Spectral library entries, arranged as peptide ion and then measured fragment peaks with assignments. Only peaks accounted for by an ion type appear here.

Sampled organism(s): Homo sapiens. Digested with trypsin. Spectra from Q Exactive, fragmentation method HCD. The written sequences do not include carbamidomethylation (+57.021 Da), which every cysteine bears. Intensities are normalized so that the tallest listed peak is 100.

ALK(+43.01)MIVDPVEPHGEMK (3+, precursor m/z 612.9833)
    '129.102','19' (y1-H2O)
    '157.133','43' (a2)
    '169.133','15' (int PV-CO)
    '185.128','22' (b2)
    '197.128','12' (int PV)
    '217.137','32' (int MI-CO)
    '245.132','26' (int MI)
    '278.153','15' (y2)
    '326.171','14' (int PVE)
    '328.187','10' (int IVD)
    '339.202','17' (b3-NH3)
    '349.668','16' (y6++)
    '356.229','43' (b3)
    '405.184','8' (y7-H2O++)
    '464.217','11' (y4)
    '487.270','14' (b4)
    '512.250','100' (y9++)
    '569.763','28' (y10++)
    '600.353','10' (b5)
    '601.275','10' (y5)
    '619.296','15' (y11++)
    '675.837','10' (y12++)
    '698.327','78' (y6)
    '741.358','9' (y13++)
    '809.358','14' (y7-H2O)
    '814.445','9' (b7)
    '827.370','36' (y7)
    '926.438','14' (y8)
    '1023.492','65' (y9)
    '1138.519','34' (y10)
    '1237.590','21' (y11)
Match probability: 85%